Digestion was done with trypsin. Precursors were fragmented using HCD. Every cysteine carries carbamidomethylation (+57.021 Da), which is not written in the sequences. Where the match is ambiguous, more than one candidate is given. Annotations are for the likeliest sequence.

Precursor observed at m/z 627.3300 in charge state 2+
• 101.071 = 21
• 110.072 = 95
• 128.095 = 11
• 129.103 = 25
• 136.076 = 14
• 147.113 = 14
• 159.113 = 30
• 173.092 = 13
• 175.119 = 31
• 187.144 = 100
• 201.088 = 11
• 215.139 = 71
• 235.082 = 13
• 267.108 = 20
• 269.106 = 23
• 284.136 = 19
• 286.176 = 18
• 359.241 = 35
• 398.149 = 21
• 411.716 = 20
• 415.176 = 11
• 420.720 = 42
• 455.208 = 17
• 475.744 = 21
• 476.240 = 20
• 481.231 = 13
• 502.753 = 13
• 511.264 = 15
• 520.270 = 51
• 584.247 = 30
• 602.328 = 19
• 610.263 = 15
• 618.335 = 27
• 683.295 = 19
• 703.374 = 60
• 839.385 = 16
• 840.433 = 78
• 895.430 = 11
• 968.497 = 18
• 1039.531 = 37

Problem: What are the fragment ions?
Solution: 101.071 = Q immonium | 110.072 = H immonium | 175.119 = y1 | 187.144 = a2 | 215.139 = b2 | 286.176 = b3 | 359.241 = y3 | 411.716 = y7-H2O^2+ | 420.720 = y7^2+ | 475.744 = y8-H2O^2+ | 476.240 = y8-NH3^2+ | 511.264 = y9-H2O^2+ | 520.270 = y9^2+ | 602.328 = y5 | 618.335 = precursor-H2O^2+ | 703.374 = y6 | 840.433 = y7 | 895.430 = b8 | 968.497 = y8 | 1039.531 = y9

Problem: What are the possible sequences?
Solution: TLAQHTQDIAR
Certainty: 90%

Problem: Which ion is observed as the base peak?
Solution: The peak at m/z 187.144 belongs to a2, i.e. the first 2 residues (TL), charge 1+, minus CO.

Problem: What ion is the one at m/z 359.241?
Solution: Ion y3 is the peak at m/z 359.241: the last 3 residues (IAR), charge 1+.

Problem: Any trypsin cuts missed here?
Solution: None.